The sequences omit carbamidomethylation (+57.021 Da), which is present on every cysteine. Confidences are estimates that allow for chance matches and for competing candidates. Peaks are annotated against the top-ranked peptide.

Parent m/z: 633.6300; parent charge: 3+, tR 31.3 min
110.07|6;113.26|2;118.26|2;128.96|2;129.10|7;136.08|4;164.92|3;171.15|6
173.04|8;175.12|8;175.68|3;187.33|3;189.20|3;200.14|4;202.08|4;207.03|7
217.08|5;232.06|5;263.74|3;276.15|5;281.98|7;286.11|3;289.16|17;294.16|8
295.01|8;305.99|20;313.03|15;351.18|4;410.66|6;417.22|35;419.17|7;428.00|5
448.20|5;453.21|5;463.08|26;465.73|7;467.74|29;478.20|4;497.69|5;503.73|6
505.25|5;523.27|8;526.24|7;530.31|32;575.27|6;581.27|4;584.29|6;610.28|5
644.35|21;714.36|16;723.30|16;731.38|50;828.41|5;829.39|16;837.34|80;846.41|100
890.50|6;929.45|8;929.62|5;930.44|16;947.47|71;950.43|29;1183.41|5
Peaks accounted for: y1+ = 175.12 | y2+ = 289.16 | y3+ = 417.22 | y4+ = 530.31 | y5+ = 644.35 | y6+ = 731.38 | y7+ = 846.41 | y8+ = 947.47 | y6-NH3+ = 714.36 | y7-NH3+ = 829.39 | y8-H2O+ = 929.45 | y8-NH3+ = 930.44 | internal SN = 202.08 | internal TD = 217.08 | internal VHG = 294.16 | immonium H = 110.07
Likeliest peptide: (ac)-GVHGTACNLTDSNLQNR [90%]
Formula: C75H123N27O29S | Theoretical neutral mass: 1897.8701 Da | Precursor error: -1.0 ppm | Bonds covered: 8 of 16 | From protein: Cas scaffolding protein family member 4 (CASS4, Q9NQ75) | Position in protein: 499-515 | Organism: Homo sapiens | Precursor neutral mass: 1897.868 Da

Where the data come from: Species of origin: Homo sapiens. The peptides come from proteins digested with trypsin. Frag. method: HCD.